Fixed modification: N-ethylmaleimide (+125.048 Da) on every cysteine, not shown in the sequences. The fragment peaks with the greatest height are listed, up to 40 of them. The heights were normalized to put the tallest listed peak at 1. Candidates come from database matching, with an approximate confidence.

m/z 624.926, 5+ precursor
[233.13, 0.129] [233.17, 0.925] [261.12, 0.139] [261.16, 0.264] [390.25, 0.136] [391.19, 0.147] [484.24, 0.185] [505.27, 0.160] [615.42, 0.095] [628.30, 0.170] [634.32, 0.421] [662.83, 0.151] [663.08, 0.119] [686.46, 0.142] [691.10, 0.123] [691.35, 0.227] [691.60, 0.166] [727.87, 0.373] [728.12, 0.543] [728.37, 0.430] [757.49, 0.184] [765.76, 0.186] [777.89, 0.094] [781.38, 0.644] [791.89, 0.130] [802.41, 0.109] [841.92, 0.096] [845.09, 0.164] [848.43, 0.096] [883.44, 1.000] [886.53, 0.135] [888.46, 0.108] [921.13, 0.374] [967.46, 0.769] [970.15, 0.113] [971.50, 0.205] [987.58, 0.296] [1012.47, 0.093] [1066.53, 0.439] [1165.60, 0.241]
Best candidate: VIFLDENLRPDTAKDEVVVWFEDSKR, probability 90%
PTMs: none
Molecular formula: C141H218N36O44
Matched intensity: 57%
Neutral mass: 3119.594 Da
Order taken from the database: V1-I2, E6-V17, S24-R26
Labelled peaks:
* 233.17 = int IF-CO
* 261.16 = int IF
* 390.25 = y3+
* 391.19 = y6++
* 484.24 = y7++
* 505.27 = y4+
* 634.32 = y5+
* 781.38 = y6+
* 845.09 = y21+++
* 883.44 = y22+++
* 921.13 = y23+++
* 967.46 = y7+
* 970.15 = y24+++
* 1066.53 = y8+
* 1165.60 = y9+

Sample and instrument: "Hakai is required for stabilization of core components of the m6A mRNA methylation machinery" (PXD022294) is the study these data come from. Sample: Drosophila melanogaster. Experimental condition: strain: S2R+; material: cells; genotype: control knockdown (lacZ dsRNA). The protease used was trypsin. Peptides were fragmented with HCD and the spectra were recorded on Q Exactive Plus.